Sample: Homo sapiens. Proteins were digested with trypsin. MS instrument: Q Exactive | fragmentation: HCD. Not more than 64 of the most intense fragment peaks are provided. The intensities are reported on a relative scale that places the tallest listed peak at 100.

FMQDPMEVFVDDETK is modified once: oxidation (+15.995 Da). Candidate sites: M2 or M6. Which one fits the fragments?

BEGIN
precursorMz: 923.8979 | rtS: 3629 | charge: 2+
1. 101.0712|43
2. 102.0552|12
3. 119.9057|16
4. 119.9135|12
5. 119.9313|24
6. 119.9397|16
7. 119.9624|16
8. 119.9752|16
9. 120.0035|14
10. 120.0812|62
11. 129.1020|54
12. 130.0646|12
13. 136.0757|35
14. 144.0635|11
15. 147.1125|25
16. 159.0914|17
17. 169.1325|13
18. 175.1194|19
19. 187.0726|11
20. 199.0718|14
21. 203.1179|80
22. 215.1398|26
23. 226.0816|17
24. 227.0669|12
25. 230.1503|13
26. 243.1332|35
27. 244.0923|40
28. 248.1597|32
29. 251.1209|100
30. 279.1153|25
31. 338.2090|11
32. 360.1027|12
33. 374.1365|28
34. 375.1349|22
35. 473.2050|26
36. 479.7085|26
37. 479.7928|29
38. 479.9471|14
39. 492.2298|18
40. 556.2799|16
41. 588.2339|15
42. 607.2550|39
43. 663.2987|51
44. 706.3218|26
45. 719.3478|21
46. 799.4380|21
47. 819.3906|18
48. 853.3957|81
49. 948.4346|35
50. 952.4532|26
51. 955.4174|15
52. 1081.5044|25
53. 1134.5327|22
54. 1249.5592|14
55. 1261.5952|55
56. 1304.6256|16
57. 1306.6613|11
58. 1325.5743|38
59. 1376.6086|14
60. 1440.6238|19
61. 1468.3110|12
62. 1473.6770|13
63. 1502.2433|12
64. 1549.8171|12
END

Supporting ion data: b2 at 279.1153, y11++ at 663.2987 and y11 at 1325.5743. Fit: M6, not M2. The site turns out to be M6: FMQDPM(ox)EVFVDDETK.

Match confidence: 0.99
Assignments: {"a2": 251.1209, "y7": 853.3957, "immonium F": 120.0812, "y11-CH4SO": 1261.5952, "y1-H2O": 129.1020, "y11++": 663.2987, "immonium Q": 101.0712, "y5": 607.2550, "y11": 1325.5743, "y2": 248.1597, "int. PM(ox)E": 374.1365, "y6": 706.3218, "int. PM(ox)EV": 473.2050, "y8": 952.4532, "y9": 1081.5044, "b2": 279.1153, "y1": 147.1125, "int. MQD": 375.1349, "y12": 1440.6238, "y4": 492.2298, "y2-H2O": 230.1503, "int. DDE": 360.1027, "immonium E": 102.0552}